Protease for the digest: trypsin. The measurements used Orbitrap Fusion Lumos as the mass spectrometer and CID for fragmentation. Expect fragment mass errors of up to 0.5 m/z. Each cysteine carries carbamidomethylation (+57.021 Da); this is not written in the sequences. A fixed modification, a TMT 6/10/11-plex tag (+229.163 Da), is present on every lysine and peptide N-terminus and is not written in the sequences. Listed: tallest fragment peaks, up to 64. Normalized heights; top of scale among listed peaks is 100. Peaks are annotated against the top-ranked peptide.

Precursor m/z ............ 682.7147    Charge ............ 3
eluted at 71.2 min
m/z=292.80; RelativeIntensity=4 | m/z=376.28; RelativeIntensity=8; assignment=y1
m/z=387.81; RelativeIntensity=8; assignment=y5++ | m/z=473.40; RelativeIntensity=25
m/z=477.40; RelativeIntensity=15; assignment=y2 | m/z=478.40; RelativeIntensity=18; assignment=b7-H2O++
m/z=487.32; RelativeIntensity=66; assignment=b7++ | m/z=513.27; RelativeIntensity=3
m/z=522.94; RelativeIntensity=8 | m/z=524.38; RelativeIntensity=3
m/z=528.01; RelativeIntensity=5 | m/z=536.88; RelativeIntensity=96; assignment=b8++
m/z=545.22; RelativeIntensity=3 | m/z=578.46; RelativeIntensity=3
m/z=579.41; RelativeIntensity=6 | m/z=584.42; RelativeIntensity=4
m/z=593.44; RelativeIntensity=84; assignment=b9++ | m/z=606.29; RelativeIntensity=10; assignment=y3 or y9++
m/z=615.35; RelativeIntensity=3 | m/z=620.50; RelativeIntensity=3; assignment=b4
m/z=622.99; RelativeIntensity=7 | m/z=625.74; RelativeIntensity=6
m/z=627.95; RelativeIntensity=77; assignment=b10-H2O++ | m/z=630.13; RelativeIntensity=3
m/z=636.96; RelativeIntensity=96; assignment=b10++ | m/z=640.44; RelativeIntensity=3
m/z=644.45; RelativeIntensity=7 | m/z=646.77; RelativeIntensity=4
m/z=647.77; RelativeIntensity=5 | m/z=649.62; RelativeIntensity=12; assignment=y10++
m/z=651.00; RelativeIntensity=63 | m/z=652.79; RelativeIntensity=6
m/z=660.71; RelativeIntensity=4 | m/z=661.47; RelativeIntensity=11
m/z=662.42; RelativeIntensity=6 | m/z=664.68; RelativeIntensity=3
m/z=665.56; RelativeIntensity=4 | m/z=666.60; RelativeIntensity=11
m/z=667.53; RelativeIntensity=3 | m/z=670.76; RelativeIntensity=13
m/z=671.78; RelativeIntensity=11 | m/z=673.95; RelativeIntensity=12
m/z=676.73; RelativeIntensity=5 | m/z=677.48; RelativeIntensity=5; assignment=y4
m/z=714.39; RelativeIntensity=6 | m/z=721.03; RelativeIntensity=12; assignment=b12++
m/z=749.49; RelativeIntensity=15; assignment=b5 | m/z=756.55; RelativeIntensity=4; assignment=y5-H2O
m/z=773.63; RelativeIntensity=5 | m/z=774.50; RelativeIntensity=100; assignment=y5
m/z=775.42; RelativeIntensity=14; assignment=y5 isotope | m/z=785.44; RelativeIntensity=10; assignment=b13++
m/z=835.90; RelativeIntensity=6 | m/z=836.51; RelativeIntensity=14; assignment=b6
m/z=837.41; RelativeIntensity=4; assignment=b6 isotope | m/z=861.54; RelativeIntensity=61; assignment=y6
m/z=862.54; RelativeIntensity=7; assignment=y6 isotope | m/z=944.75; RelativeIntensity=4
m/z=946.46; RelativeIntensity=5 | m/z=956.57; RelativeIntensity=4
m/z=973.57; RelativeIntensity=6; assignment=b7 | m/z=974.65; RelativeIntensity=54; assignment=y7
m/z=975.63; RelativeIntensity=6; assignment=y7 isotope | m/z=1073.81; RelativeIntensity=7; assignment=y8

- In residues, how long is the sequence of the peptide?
  It has 15 residues.

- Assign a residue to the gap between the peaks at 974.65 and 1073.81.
  The gap comes to 99.16. The residue that fits is valine (V), residue mass 99.07.

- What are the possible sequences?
  1) AYGVESHVLSPAETK 99%

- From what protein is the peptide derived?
  Sarcosine dehydrogenase, mitochondrial (SARDH, Q9UL12), residues 174 to 188.

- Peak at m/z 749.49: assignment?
  m/z 749.49 = b5; the first 5 residues (AYGVE), charge 1+.

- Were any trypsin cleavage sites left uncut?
  Zero missed sites.